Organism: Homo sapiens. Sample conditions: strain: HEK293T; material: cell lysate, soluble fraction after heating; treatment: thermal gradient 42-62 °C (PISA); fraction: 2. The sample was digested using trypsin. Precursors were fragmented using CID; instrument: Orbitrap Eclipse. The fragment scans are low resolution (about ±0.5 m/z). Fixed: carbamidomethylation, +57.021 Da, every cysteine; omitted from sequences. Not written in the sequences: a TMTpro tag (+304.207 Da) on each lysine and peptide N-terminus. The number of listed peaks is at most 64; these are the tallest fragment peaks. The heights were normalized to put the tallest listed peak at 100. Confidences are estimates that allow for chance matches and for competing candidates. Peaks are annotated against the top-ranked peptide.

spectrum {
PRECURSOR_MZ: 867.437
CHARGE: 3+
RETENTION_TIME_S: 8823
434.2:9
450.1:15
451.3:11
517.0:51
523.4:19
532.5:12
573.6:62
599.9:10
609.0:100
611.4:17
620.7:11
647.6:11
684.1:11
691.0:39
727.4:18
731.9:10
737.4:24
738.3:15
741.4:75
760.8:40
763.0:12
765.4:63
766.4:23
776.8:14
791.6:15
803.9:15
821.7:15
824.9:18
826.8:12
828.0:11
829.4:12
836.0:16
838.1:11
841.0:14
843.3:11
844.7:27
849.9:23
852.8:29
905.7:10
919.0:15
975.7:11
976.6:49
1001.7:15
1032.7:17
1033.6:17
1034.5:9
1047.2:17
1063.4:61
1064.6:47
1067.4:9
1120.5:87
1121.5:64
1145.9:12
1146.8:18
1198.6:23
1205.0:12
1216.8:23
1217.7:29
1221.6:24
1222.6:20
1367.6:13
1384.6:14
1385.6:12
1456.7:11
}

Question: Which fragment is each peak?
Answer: 450.1: y3 +DCR, 1063.4: y9, 532.5: y9^2, 1120.5: y10 +G, 1221.6: y11 +T, 611.4: y11^2, 1384.6: y12 +Y, 523.4: b2 +AF, 765.4: b4 +LE, 1032.7: b7 +PLG, 517.0: b7^2, 1145.9: b8 +L, 1216.8: b9 +A, 609.0: b9^2, 741.4: b11^2 +YT, 1367.6: y12-17, 731.9: b11-18^2, 737.4: y6 or a4, 766.4: b4 13C, 1064.6: y9 13C, 1121.5: y10 13C, 1222.6: y11 13C, 1385.6: y12 13C

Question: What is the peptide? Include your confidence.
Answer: AFLEPLGLAYTGPDNSSIDCR (0.99)

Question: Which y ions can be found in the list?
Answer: y3, y9, y10, y11 and y12.

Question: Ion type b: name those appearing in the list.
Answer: b2, b4, b7, b8, b9 and b11.